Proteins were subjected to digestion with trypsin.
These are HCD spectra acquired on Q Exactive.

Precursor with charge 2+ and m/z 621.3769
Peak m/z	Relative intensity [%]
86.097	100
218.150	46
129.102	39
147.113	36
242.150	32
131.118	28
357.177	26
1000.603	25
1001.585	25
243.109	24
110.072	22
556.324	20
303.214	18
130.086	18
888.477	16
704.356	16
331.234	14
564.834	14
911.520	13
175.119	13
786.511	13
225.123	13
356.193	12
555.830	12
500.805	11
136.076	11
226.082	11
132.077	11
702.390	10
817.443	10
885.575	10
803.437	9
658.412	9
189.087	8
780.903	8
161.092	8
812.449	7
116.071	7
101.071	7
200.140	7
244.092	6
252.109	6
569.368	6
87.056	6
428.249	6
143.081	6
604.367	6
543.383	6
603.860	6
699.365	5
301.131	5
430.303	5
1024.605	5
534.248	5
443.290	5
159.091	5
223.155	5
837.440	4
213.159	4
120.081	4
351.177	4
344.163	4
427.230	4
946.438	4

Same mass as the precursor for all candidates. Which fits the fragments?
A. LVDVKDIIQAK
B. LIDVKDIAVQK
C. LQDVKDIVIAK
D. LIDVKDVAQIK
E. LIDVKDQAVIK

The answer is LQDVKDIVIAK, option C. Matched b and y ions per candidate: 5 for A, 3 for B, 18 for C, 3 for D and 5 for E.

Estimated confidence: secure, 99%
Assignments: 86.097 (immonium L/I) | 218.150 (y2) | 129.102 (y1-H2O) | 147.113 (y1) | 242.150 (b2) | 357.177 (b3) | 1000.603 (y9) | 556.324 (y10-NH3²⁺) | 130.086 (y1-NH3) | 331.234 (y3) | 564.834 (y10²⁺) | 911.520 (b8) | 786.511 (y7) | 225.123 (b2-NH3) | 555.830 (y10-H2O²⁺) | 500.805 (y9²⁺) | 885.575 (y8) | 658.412 (y6) | 812.449 (b7) | 101.071 (immonium Q) | 200.140 (y2-H2O) | 244.092 (internal-QD) | 543.383 (y5) | 699.365 (b6) | 430.303 (y4) | 1024.605 (b9) | 443.290 (y8²⁺) | 213.159 (internal-IV)